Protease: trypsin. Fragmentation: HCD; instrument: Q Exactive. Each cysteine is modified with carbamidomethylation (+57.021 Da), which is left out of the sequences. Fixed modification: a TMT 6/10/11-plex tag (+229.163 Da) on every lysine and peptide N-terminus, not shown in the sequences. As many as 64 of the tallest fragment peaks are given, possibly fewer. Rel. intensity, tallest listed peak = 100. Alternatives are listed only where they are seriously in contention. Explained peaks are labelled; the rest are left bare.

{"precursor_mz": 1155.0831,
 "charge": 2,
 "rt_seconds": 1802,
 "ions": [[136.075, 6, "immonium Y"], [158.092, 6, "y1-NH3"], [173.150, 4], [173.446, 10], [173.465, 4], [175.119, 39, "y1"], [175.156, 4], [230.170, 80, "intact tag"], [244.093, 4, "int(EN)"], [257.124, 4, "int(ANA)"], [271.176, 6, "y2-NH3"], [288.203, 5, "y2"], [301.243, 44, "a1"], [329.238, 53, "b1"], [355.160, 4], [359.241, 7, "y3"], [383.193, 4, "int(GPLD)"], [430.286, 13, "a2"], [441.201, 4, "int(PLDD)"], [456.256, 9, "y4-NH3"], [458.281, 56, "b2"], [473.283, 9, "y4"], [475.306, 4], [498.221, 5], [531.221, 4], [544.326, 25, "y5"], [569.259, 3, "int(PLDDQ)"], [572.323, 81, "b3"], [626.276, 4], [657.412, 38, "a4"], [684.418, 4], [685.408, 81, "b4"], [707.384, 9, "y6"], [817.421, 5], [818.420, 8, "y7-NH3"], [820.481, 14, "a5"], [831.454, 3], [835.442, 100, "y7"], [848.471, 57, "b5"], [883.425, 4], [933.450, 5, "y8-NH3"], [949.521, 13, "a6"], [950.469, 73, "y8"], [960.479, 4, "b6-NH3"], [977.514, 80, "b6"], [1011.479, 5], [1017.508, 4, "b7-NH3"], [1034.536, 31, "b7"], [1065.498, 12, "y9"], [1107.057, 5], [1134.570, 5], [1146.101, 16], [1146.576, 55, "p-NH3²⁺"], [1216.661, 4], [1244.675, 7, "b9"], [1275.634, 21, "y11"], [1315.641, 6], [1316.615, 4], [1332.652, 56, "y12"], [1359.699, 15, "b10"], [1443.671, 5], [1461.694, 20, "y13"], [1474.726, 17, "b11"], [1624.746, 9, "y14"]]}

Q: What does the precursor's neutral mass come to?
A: Taking the proton mass 1.00728 off the m/z and then multiplying by 2 gives 2308.152 Da.

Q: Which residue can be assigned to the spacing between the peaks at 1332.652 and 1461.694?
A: The residue mass of glutamate (E) is 129.043, which matches the gap of 129.042.

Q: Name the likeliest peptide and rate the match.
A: VENLYEGPLDDQYANAIR
Estimated probability: 99%

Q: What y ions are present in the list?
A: y1, y2, y3, y4, y5, y6, y7, y8, y9, y11, y12, y13 and y14.

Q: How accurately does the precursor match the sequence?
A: Error -0.9 ppm vs. calculated m/z 1155.0842.

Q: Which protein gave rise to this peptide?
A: Elongation factor 2 (LOS1, Q9ASR1), residues 351 to 368.